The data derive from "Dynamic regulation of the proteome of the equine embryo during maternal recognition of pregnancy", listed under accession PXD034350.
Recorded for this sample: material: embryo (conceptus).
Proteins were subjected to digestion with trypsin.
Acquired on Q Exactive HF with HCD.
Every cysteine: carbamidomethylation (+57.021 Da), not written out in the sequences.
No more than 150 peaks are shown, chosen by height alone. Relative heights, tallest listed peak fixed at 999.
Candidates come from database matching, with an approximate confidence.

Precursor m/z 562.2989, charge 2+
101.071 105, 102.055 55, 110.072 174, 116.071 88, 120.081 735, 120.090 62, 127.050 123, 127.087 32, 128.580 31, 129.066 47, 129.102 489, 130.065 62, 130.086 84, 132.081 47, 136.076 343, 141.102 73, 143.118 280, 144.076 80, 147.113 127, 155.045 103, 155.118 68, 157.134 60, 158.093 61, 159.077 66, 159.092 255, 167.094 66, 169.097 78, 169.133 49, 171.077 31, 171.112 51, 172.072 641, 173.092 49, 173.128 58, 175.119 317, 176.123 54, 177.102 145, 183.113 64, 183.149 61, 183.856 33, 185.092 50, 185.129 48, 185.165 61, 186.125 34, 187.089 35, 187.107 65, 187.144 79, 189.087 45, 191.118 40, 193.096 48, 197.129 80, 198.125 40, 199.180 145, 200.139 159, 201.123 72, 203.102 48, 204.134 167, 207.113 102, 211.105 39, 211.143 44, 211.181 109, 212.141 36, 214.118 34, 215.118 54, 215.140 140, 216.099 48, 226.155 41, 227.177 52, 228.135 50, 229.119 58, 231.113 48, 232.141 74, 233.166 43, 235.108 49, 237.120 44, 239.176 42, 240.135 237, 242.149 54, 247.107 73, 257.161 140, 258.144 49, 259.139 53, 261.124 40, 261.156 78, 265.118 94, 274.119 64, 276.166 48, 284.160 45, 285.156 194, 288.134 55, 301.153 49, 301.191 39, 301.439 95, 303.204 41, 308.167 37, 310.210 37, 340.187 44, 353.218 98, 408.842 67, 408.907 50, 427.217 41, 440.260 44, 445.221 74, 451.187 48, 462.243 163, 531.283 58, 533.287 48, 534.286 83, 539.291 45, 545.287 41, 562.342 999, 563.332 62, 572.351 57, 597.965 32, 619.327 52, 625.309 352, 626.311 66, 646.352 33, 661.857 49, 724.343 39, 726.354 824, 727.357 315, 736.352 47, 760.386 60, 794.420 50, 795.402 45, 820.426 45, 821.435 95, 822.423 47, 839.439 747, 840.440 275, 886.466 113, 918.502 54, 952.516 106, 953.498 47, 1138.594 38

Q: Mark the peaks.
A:
| m/z | ion |
|---|---|
| 175.12 | y1 |
| 276.17 | y2 |
| 462.24 | y3 |
| 625.31 | y4 |
| 726.35 | y5 |
| 839.44 | y6 |
| 952.52 | y7 |
| 172.07 | b2 |
| 285.16 | b3 |
| 158.09 | y1-NH3 |
| 259.14 | y2-NH3 |
| 445.22 | y3-NH3 |
| 821.44 | y6-H2O |
| 822.42 | y6-NH3 |
| 155.05 | b2-NH3 |
| 144.08 | a2 |
| 257.16 | a3 |
| 136.08 | immonium Y |
| 159.09 | immonium W |
| 176.12 | y1 iso1 |
| 626.31 | y4 iso1 |
| 727.36 | y5 iso1 |
| 840.44 | y6 iso1 |

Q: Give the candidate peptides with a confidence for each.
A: GNILTYWTR (confidence 99%)

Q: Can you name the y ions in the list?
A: y1, y2, y3, y4, y5, y6 and y7.

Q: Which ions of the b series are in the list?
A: b2 and b3.